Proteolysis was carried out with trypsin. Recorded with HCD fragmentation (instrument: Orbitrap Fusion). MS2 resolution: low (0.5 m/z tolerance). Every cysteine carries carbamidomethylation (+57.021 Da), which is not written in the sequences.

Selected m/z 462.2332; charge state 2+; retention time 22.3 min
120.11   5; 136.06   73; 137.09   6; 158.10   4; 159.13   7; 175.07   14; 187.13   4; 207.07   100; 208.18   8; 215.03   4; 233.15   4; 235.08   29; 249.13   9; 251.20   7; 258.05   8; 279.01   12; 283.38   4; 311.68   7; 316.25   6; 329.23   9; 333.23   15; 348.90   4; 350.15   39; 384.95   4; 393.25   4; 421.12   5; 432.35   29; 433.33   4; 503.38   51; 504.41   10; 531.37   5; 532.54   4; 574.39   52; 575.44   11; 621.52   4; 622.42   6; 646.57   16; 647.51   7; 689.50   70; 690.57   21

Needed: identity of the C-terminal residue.
Arginine, i.e. R.

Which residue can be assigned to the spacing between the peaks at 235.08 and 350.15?
gap=115.07; residue=aspartate (D); residue mass=115.03

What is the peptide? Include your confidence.
AYDAAVTGR
Confidence in the match: 99%

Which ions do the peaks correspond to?
207.07 [a2] | 136.06 [Imm-Y] | 689.50 [y7] | 574.39 [y6] | 503.38 [y5] | 350.15 [b3] | 235.08 [b2] | 432.35 [y4] | 690.57 [y7 M+1] | 333.23 [y3] | 175.07 [y1] | 575.44 [y6 M+1] | 504.41 [y5 M+1] | 316.25 [y3-NH3] | 421.12 [b4] | 158.10 [y1-NH3] | 433.33 [y4 M+1] | 393.25 [a4]

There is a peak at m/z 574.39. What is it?
The signal at m/z 574.39 corresponds to y6, namely the last 6 residues (AAVTGR), charge 1+.

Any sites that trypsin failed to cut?
No missed cleavages.

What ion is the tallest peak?
The signal at m/z 207.07 is annotated a2: the first 2 residues (AY), charge 1+, minus CO.

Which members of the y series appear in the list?
y1, y3, y4, y5, y6 and y7.